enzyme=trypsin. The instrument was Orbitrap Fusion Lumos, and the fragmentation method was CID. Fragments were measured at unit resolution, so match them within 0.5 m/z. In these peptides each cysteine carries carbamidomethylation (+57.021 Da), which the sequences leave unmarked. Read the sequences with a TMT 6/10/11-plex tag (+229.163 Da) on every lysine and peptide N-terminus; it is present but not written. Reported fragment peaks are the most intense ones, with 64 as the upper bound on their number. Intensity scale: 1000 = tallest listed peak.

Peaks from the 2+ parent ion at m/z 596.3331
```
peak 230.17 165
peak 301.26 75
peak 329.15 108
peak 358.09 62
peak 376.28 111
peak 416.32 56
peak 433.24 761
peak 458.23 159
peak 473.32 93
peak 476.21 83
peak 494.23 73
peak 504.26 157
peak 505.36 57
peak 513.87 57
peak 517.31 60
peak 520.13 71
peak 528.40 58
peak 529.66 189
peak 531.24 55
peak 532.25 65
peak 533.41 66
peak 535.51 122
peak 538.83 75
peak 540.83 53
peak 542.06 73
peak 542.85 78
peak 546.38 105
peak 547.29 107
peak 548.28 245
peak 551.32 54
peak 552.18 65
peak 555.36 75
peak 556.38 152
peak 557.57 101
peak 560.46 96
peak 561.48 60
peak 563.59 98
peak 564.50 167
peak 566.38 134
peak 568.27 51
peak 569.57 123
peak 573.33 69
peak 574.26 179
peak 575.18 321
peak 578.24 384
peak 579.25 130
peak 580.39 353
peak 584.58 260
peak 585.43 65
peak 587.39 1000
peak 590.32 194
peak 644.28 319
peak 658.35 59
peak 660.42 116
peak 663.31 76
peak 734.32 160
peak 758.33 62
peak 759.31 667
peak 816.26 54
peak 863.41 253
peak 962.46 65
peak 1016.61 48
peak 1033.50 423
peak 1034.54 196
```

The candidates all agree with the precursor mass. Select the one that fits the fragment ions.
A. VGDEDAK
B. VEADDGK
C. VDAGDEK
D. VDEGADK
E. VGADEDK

Candidate B: VEADDGK. Matches among the b and y ions: 4 for A, 12 for B, 5 for C, 5 for D and 4 for E.

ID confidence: almost certain, 99%
Annotation: 301.26 is a1; 329.15 is b1; 376.28 is y1; 416.32 is y2-NH3; 433.24 is y2; 458.23 is b2; 531.24 is y3-NH3; 548.28 is y3; 587.39 is precursor-H2O 2+; 644.28 is b4; 663.31 is y4; 734.32 is y5; 759.31 is b5; 816.26 is b6; 863.41 is y6